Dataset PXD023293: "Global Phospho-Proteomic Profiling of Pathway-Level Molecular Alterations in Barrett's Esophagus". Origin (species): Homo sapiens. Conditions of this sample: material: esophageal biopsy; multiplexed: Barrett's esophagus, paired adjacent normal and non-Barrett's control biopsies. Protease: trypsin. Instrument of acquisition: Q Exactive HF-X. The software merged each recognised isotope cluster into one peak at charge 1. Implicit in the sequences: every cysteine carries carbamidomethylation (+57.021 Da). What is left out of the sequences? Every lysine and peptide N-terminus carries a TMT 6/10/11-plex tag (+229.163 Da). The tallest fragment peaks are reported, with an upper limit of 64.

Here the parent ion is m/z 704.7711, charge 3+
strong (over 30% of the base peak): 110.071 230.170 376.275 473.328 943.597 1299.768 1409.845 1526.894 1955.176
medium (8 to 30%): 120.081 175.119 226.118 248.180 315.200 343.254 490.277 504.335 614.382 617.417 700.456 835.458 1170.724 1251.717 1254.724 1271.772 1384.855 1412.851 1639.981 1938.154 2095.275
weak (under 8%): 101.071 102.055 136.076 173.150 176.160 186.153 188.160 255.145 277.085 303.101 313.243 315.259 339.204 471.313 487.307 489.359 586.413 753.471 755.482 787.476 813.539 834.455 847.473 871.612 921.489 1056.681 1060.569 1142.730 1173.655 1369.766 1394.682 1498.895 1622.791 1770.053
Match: IQKDINELNLPK 0.99
Molecular formula: C87[13C]12H169N20[15N]3O26; Monoisotopic mass: 2111.2923 Da; Explained intensity: 55%
Fragment assignments: intact tag = 230.170 | y2 = 473.328 | b4 = 943.597 | b7 = 1299.768 | b9 = 1526.894 | y1 = 376.275 | a7 = 1271.772 | b6 = 1170.724 | b8 = 1412.851 | b1 = 343.254 | y4 = 700.456 | b10 = 1639.981 | a8 = 1384.855 | y3 = 586.413 | b5 = 1056.681 | a1 = 315.259 | y5 = 813.539 | a9 = 1498.895 | imm E = 102.055 | imm Q = 101.071 | y11 = 1770.053 | a6 = 1142.730 | b2 = 471.313